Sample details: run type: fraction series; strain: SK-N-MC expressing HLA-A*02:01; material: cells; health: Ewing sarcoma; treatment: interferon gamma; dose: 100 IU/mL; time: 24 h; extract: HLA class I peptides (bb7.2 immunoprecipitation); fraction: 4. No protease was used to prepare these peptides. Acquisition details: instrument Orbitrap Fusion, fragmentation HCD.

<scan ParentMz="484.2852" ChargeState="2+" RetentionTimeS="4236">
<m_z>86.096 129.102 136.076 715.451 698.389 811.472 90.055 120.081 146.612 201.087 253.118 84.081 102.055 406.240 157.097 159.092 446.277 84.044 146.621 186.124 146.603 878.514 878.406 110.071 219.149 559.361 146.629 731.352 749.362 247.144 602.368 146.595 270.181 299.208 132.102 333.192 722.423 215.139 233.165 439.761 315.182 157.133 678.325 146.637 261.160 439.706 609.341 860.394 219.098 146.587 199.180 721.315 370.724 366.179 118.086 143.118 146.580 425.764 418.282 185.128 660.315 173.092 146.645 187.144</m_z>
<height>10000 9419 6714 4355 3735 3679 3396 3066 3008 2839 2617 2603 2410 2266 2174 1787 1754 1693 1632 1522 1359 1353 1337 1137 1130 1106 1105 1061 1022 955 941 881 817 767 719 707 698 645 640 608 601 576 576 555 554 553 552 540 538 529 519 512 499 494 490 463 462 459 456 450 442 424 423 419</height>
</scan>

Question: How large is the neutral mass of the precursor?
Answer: 966.556 Da [(m/z − 1.00728) × 2].

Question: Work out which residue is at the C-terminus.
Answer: Alanine, i.e. A.

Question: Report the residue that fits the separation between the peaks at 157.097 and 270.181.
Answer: The observed gap, 113.084, agrees with the residue mass of leucine or isoleucine (L/I), 113.084.

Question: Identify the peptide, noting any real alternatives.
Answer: GVIGKFIYA
Match confidence: 99%

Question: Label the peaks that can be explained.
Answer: imm K-NH3 (84.081), imm L/I (86.096), y1 (90.055), imm F (120.081), a2 (129.102), imm Y (136.076), b2 (157.097), internal-GK (186.124), b5-H2O^2+ (219.149), internal-FI-CO (233.165), y2 (253.118), internal-FI (261.160), b3 (270.181), internal-IGK (299.208), internal-GKF (333.192), y7^2+ (406.240), b8^2+ (439.761), internal-IGKF (446.277), b6 (602.368), y6 (698.389), b7 (715.451), y7 (811.472), b8 (878.514)

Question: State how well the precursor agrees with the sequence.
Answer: +2.1 ppm, based on a calculated m/z of 484.2842.